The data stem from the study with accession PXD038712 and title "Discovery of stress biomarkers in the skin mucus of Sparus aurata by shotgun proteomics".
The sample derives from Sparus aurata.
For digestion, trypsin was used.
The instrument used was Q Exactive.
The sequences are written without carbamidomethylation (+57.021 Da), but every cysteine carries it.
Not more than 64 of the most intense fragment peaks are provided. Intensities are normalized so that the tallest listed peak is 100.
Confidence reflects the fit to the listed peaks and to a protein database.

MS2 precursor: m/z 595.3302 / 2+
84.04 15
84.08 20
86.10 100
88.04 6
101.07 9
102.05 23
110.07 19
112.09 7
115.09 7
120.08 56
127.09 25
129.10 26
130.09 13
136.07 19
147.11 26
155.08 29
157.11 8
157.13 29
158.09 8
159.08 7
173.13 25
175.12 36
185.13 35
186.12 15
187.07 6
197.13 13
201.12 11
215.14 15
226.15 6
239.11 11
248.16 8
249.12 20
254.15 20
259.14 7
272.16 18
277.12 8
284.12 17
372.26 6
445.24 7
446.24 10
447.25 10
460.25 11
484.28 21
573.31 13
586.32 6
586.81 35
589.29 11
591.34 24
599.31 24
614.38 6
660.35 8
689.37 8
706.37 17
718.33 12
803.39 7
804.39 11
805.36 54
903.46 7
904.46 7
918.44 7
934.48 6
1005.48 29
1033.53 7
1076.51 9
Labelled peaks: Imm-L/I (86.10), Imm-D (88.04), Imm-R-NH3 (112.09), y_1-H2O (157.11), y_1-NH3 (158.09), y_1 (175.12), y_2-NH3 (259.14), y_4-H2O (460.25), b_4 (484.28), prec-H2O++ (586.32), prec-NH3++ (586.81), y_5 (591.34), b_5 (599.31), y_6 (706.37), y_7-H2O (803.39), y_8 (934.48)
Hits:
1. RVLDDLTTTR: good
PTMs: none | Theoretical neutral mass: 1188.6463 Da | Mass error: -0.3 ppm | Explained intensity: 30% | From protein: Keratin 97 (LOC115578798, A0A671TRP5) | Protein's organism: Sparus aurata | Order not shown by the fragments: R1-V2, L3-D4, L6-T9